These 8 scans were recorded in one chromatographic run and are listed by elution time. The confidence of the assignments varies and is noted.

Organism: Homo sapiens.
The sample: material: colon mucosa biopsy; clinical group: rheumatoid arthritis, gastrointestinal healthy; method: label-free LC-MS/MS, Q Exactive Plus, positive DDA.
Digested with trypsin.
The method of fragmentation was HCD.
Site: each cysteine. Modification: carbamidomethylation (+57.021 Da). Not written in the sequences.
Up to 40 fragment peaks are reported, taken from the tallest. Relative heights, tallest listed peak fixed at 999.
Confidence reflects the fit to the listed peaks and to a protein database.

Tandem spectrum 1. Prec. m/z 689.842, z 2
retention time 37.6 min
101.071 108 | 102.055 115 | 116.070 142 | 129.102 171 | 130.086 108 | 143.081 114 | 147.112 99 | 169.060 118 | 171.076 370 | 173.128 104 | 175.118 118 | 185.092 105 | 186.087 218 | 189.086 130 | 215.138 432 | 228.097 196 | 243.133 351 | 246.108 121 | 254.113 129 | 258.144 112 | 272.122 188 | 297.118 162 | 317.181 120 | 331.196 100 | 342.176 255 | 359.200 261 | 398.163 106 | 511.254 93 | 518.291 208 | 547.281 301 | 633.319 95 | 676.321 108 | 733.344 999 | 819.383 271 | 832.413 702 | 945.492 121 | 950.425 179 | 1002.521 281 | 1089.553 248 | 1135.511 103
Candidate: STTSGLVGESTPSR
Conf.: confident, 99%
Source protein: Mucin-12 (MUC12, Q9UKN1)
Measured neutral mass: 1377.669 Da
Order not shown by the fragments: S1-T2, S10-T11, P12-S13
Explained peaks:
101.071 108 = ? | 102.055 115 = immonium E | 116.070 142 = ? | 129.102 171 = ? | 130.086 108 = ? | 143.081 114 = ? | 147.112 99 = ? | 169.060 118 = ? | 171.076 370 = b2-H2O | 173.128 104 = ? | 175.118 118 = y1 | 185.092 105 = int(PS) | 186.087 218 = ? | 189.086 130 = b2 | 215.138 432 = ? | 228.097 196 = int(TSG-H2O) | 243.133 351 = ? | 246.108 121 = int(TSG) | 254.113 129 = ? | 258.144 112 = int(SGL) | 272.122 188 = b3-H2O | 297.118 162 = ? | 317.181 120 = ? | 331.196 100 = ? | 342.176 255 = y3-NH3 | 359.200 261 = y3 | 398.163 106 = ? | 511.254 93 = ? | 518.291 208 = ? | 547.281 301 = b6 | 633.319 95 = ? | 676.321 108 = y6 | 733.344 999 = y7 | 819.383 271 = ? | 832.413 702 = b9 | 945.492 121 = y9 | 950.425 179 = ? | 1002.521 281 = y10 | 1089.553 248 = y11 | 1135.511 103 = ?

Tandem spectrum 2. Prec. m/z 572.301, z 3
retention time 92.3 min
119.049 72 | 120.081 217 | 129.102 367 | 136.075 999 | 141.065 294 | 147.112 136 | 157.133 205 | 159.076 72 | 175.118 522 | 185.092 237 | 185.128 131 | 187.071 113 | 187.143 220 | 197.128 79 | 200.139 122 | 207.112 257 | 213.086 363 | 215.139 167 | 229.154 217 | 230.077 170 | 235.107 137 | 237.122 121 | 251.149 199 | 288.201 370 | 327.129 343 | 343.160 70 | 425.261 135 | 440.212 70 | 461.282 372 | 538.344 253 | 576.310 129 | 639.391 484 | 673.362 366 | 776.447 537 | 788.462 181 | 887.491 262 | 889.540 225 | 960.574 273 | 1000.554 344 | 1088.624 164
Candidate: ADPDN[+0.9840]LQALHTLHLR
Conf.: leaning, 80%
Close rivals: ADPDNLQALHTLHLR at M+1 (doubtful, 15%); ADPDNLQ[+0.9840]ALHTLHLR (doubtful, 5%)
Source protein: Calpain-5 (CAPN5, O15484)
Measured neutral mass: 1713.881 Da
Explained peaks for the leading candidate:
119.049 72 = ? | 120.081 217 = ? | 129.102 367 = ? | 136.075 999 = ? | 141.065 294 = ? | 147.112 136 = ? | 157.133 205 = ? | 159.076 72 = a2 | 175.118 522 = y1 | 185.092 237 = ? | 185.128 131 = ? | 187.071 113 = b2 | 187.143 220 = ? | 197.128 79 = ? | 200.139 122 = ? | 207.112 257 = ? | 213.086 363 = ? | 215.139 167 = ? | 229.154 217 = ? | 230.077 170 = ? | 235.107 137 = ? | 237.122 121 = ? | 251.149 199 = ? | 288.201 370 = y2 | 327.129 343 = ? | 343.160 70 = ? | 425.261 135 = y3 | 440.212 70 = ? | 461.282 372 = ? | 538.344 253 = y4 | 576.310 129 = ? | 639.391 484 = y5 | 673.362 366 = ? | 776.447 537 = y6 | 788.462 181 = ? | 887.491 262 = ? | 889.540 225 = y7 | 960.574 273 = y8 | 1000.554 344 = ? | 1088.624 164 = y9

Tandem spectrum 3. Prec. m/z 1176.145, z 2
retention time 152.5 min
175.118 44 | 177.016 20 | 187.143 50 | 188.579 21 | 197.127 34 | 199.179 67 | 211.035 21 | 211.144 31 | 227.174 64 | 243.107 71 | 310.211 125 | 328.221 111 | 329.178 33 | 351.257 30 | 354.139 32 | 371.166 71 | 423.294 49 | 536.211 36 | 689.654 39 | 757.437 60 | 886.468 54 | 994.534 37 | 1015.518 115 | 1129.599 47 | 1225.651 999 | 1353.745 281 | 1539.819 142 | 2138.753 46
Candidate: LITINQQWKPIEELQNVQR at M+1
Conf.: fairly confident, 90%
Source protein: Normal mucosa of esophagus-specific gene 1 protein (NMES1, Q9C002)
Measured neutral mass: 2350.275 Da (M+1 peak)
Order not shown by the fragments: I4-Q7, P10-I11, L14-Q18
Explained peaks:
175.118 44 = y1 | 177.016 20 = ? | 187.143 50 = ? | 188.579 21 = ? | 197.127 34 = ? | 199.179 67 = a2 | 211.035 21 = ? | 211.144 31 = int(PI) | 227.174 64 = b2 | 243.107 71 = int(NQ) | 310.211 125 = b3-H2O | 328.221 111 = b3 | 329.178 33 = int(TIN) | 351.257 30 = ? | 354.139 32 = ? | 371.166 71 = int(NQQ) | 423.294 49 = b4-H2O | 536.211 36 = ? | 689.654 39 = ? | 757.437 60 = y6 | 886.468 54 = y7 | 994.534 37 = ? | 1015.518 115 = y8 | 1129.599 47 = ? | 1225.651 999 = y10 | 1353.745 281 = y11 | 1539.819 142 = y12 | 2138.753 46 = ?

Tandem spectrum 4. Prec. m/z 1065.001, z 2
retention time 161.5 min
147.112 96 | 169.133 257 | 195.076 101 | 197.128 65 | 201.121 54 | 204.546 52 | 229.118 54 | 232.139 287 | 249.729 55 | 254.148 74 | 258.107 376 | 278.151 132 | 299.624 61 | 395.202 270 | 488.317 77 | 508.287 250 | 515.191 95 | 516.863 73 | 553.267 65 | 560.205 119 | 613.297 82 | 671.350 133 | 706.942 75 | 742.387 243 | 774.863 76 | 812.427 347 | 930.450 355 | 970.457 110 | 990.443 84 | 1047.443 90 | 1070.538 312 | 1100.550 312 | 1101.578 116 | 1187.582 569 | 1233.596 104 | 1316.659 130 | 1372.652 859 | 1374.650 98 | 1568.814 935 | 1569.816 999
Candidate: AADMGNPVGQSGLGMAYLYGR at M+1
Conf.: fairly confident, 90%
Source protein: Protein sel-1 homolog 1 (SEL1L, Q9UBV2)
Measured neutral mass: 2127.987 Da (M+1 peak)
Order not shown by the fragments: A1-D3, M4-N6, P7-V8, G9-Q10, G12-L13, G14-M15, G20-R21
Explained peaks:
147.112 96 = ? | 169.133 257 = int(PV-CO) | 195.076 101 = ? | 197.128 65 = int(PV) | 201.121 54 = ? | 204.546 52 = ? | 229.118 54 = ? | 232.139 287 = y2 | 249.729 55 = ? | 254.148 74 = int(PVG) | 258.107 376 = b3 | 278.151 132 = ? | 299.624 61 = ? | 395.202 270 = y3 | 488.317 77 = ? | 508.287 250 = y4 | 515.191 95 = ? | 516.863 73 = ? | 553.267 65 = ? | 560.205 119 = b6 | 613.297 82 = ? | 671.350 133 = y5 | 706.942 75 = ? | 742.387 243 = y6 | 774.863 76 = ? | 812.427 347 = ? | 930.450 355 = y8 | 970.457 110 = ? | 990.443 84 = ? | 1047.443 90 = ? | 1070.538 312 = ? | 1100.550 312 = y10 | 1101.578 116 = ? | 1187.582 569 = y11 | 1233.596 104 = ? | 1316.659 130 = ? | 1372.652 859 = y13 | 1374.650 98 = ? | 1568.814 935 = ? | 1569.816 999 = ?

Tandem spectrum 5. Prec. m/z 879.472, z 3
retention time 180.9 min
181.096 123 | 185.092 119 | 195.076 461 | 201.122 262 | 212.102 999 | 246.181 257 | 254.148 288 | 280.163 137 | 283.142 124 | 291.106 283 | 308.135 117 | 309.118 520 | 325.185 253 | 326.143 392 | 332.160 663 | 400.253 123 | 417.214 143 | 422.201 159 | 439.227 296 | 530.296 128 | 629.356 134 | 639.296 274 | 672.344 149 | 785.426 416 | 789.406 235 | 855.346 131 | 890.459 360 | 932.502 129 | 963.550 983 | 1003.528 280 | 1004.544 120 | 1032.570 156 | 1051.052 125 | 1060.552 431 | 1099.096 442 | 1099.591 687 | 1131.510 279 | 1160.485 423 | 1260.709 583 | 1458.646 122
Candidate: NPNLPPETVDSLKNILTSNNIDVK at M+1
Conf.: leaning, 65%
Close rivals: NPNLPPETVDSLKN[+0.9840]ILTSNNIDVK (doubtful, 20%)
Source protein: Apolipoprotein D (APOD, P05090)
Measured neutral mass: 2635.394 Da (M+1 peak)
Explained peaks for the leading candidate:
181.096 123 = ? | 185.092 119 = ? | 195.076 461 = b2-NH3 | 201.122 262 = int(TV) | 212.102 999 = b2 | 246.181 257 = y2 | 254.148 288 = ? | 280.163 137 = ? | 283.142 124 = ? | 291.106 283 = ? | 308.135 117 = b3-H2O | 309.118 520 = b3-NH3 | 325.185 253 = int(PNL) | 326.143 392 = b3 | 332.160 663 = ? | 400.253 123 = ? | 417.214 143 = ? | 422.201 159 = b4-NH3 | 439.227 296 = b4 | 530.296 128 = ? | 629.356 134 = ? | 639.296 274 = int(PPETVD) | 672.344 149 = ? | 785.426 416 = ? | 789.406 235 = y7 | 855.346 131 = ? | 890.459 360 = y8 | 932.502 129 = ? | 963.550 983 = ? | 1003.528 280 = y9 | 1004.544 120 = ? | 1032.570 156 = ? | 1051.052 125 = ? | 1060.552 431 = ? | 1099.096 442 = y20++ | 1099.591 687 = y10-NH3 | 1131.510 279 = ? | 1160.485 423 = ? | 1260.709 583 = ? | 1458.646 122 = ?

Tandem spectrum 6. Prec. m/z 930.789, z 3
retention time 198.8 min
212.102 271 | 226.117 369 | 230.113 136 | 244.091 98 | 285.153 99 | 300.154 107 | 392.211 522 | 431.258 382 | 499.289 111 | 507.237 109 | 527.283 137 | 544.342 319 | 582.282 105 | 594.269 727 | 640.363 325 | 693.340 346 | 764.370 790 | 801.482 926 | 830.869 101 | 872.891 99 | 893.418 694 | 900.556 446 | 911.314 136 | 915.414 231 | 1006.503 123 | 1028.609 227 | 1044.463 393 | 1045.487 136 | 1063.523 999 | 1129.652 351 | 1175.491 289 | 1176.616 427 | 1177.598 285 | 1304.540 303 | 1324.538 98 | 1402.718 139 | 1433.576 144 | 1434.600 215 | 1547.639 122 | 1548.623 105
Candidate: ITNDAREDEMEENLTQVGSILGNLK at M+1
Conf.: fairly confident, 90%
Source protein: Synaptosomal-associated protein 23 (SNAP23, O00161)
Measured neutral mass: 2789.345 Da (M+1 peak)
Order not shown by the fragments: I1-D8, G18-I20, G22-K25
Explained peaks:
212.102 271 = ? | 226.117 369 = ? | 230.113 136 = ? | 244.091 98 = ? | 285.153 99 = int(QVG) | 300.154 107 = ? | 392.211 522 = ? | 431.258 382 = y4 | 499.289 111 = ? | 507.237 109 = ? | 527.283 137 = ? | 544.342 319 = y5 | 582.282 105 = ? | 594.269 727 = ? | 640.363 325 = ? | 693.340 346 = ? | 764.370 790 = ? | 801.482 926 = y8 | 830.869 101 = b14++ | 872.891 99 = ? | 893.418 694 = ? | 900.556 446 = y9 | 911.314 136 = ? | 915.414 231 = b8 | 1006.503 123 = ? | 1028.609 227 = y10 | 1044.463 393 = b9 | 1045.487 136 = ? | 1063.523 999 = ? | 1129.652 351 = y11 | 1175.491 289 = b10 | 1176.616 427 = ? | 1177.598 285 = ? | 1304.540 303 = b11 | 1324.538 98 = ? | 1402.718 139 = ? | 1433.576 144 = b12 | 1434.600 215 = ? | 1547.639 122 = b13 | 1548.623 105 = ?

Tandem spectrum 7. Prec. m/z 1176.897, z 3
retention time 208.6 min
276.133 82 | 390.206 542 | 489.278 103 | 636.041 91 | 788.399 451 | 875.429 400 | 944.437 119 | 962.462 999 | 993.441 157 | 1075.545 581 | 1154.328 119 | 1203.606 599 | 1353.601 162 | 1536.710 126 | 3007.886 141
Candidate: MTGGLQTYASDQVQNNGLIDAFGALSSGNGAVSQR at M+1
Conf.: tentative, 50%
Measured neutral mass: 3527.669 Da (M+1 peak)
Explained peaks:
276.133 82 = int(AFG) | 390.206 542 = y3 | 489.278 103 = y4 | 636.041 91 = ? | 788.399 451 = y8 | 875.429 400 = y9 | 944.437 119 = ? | 962.462 999 = y10 | 993.441 157 = b10-NH3 | 1075.545 581 = y11 | 1154.328 119 = ? | 1203.606 599 = y13 | 1353.601 162 = ? | 1536.710 126 = ? | 3007.886 141 = ?

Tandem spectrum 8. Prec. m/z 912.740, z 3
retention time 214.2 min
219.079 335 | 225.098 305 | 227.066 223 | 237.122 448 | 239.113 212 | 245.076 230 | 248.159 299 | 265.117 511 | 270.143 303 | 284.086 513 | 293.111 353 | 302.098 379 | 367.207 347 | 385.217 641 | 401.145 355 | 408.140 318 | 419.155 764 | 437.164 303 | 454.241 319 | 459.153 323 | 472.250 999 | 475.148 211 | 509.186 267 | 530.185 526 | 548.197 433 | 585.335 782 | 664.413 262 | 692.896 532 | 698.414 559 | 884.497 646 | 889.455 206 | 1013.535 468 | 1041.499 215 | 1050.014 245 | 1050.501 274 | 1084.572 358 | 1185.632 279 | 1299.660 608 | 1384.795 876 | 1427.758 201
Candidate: [+43.0058]-MENGYTYEDYKNTAEWLLSHTK
Conf.: confident, 99%
Source protein: Purine nucleoside phosphorylase (PNP, P00491)
Measured neutral mass: 2735.198 Da
Order not shown by the fragments: M1-Y5, T6-Y10, T21-K22
Explained peaks:
219.079 335 = ? | 225.098 305 = int(SH) | 227.066 223 = int(ED-H2O) | 237.122 448 = int(YT-CO) | 239.113 212 = int(HT) | 245.076 230 = int(ED) | 248.159 299 = y2 | 265.117 511 = int(YT) | 270.143 303 = ? | 284.086 513 = ? | 293.111 353 = int(YE) | 302.098 379 = ? | 367.207 347 = y3-H2O | 385.217 641 = y3 | 401.145 355 = ? | 408.140 318 = int(YED) | 419.155 764 = ? | 437.164 303 = ? | 454.241 319 = y4-H2O | 459.153 323 = ? | 472.250 999 = y4 | 475.148 211 = ? | 509.186 267 = int(TYED) | 530.185 526 = ? | 548.197 433 = ? | 585.335 782 = y5 | 664.413 262 = ? | 692.896 532 = ? | 698.414 559 = y6 | 884.497 646 = y7 | 889.455 206 = ? | 1013.535 468 = y8 | 1041.499 215 = y17-NH3++ | 1050.014 245 = y17++ | 1050.501 274 = ? | 1084.572 358 = y9 | 1185.632 279 = y10 | 1299.660 608 = y11 | 1384.795 876 = ? | 1427.758 201 = y12